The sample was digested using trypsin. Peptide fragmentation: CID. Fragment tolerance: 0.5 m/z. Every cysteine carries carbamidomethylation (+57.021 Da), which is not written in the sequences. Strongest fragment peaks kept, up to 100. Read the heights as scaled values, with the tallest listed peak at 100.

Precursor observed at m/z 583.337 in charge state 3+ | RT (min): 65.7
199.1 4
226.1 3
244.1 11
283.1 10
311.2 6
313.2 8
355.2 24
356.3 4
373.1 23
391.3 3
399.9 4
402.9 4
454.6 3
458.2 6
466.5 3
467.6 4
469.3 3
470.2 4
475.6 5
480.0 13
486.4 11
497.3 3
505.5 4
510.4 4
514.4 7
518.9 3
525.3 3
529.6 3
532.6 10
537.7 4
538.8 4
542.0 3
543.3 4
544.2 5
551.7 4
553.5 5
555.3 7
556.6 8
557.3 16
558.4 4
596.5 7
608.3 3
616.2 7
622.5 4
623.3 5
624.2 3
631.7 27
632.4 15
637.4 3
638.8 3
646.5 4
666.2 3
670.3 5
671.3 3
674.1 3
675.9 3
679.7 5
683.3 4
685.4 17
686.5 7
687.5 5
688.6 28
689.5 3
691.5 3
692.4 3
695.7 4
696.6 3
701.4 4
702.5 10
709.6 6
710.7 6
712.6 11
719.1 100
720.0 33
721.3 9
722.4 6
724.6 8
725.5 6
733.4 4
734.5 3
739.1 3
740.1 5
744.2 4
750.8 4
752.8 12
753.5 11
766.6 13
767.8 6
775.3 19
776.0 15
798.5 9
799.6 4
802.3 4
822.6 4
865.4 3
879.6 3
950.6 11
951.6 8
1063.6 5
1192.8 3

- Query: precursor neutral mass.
  The m/z less the proton mass (1.00728), all multiplied by 3, is 1746.989 Da.

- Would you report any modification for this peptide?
  No modifications to list.

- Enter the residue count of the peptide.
  Peptide length = 16 residues.

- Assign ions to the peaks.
  244.1: y2 +PK | 373.1: y3 +E | 486.4: y4 +L | 557.3: y5 +A | 685.4: y6 +Q | 798.5: y7 +L | 775.3: y14^2 | 199.1: b2 +VV | 313.2: b3 +N | 608.3: b6 +PPT | 721.3: b7 +L | 822.6: b8 +T | 950.6: b9 +Q | 1063.6: b10 +L | 532.6: b10^2 | 631.7: b12^2 +QA | 688.6: b13^2 +L | 752.8: b14^2 +E | 355.2: y3-H2O | 766.6: y14-H2O^2 | 558.4: y5 iso1 | 686.5: y6 iso1 | 799.6: y7 iso1 | 951.6: b9 iso1

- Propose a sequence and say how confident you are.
  VVNPPTLTQLQALEPK
How sure: 99%
Competing matches: nothing close

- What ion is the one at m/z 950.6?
  The peak at m/z 950.6 is the ion b9, which here means the first 9 residues (VVNPPTLTQ), charge 1+.